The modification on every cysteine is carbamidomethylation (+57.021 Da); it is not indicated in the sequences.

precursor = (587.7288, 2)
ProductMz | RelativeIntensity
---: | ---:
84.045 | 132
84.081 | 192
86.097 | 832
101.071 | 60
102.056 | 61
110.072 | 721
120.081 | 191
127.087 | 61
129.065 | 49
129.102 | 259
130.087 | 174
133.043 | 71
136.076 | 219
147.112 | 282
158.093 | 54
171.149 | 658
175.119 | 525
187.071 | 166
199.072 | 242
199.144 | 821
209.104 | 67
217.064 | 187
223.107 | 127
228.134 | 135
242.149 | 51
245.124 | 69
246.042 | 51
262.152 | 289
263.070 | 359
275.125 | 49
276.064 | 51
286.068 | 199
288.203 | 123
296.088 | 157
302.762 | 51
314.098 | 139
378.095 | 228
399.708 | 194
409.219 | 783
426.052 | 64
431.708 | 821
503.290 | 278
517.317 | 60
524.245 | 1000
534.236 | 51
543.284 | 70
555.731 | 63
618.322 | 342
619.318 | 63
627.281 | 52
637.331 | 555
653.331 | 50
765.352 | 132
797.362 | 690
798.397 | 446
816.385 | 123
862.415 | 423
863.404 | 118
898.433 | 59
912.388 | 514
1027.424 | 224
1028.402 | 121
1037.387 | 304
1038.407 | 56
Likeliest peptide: M(+15.99)DDCLDFSR
Probability: 0.99
Chemical formula: C46H71N13O19S2 | Theoretical neutral mass: 1173.4431 Da | Mass error: -0.0 ppm | Cleavages seen: 8 of 8 | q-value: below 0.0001 | Species: Drosophila melanogaster | Residues whose order the peaks leave open: none
Fragment assignments:
| m/z | ion |
|---|---|
| 86.097 | imm(L/I) |
| 120.081 | imm(F) |
| 133.043 | imm(C(cam)) |
| 158.093 | y1-NH3+ |
| 175.119 | y1+ |
| 199.072 | b2-CH4SO+ |
| 245.124 | y2-NH3+ |
| 262.152 | y2+ |
| 263.070 | b2+ |
| 276.064 | int. DC |
| 314.098 | b3-CH4SO+ |
| 378.095 | b3+ |
| 409.219 | y3+ |
| 524.245 | y4+ |
| 555.731 | prec-CH4SO++ |
| 619.318 | y5-H2O+ |
| 637.331 | y5+ |
| 797.362 | y6+ |
| 912.388 | y7+ |
| 1027.424 | y8+ |

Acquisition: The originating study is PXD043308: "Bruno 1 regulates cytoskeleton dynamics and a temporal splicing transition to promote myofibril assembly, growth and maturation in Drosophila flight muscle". Organism(s): Drosophila melanogaster. Recorded for this sample: material: flight muscle. Protein digestion was performed with trypsin. Recorded with HCD fragmentation (instrument: Q Exactive HF).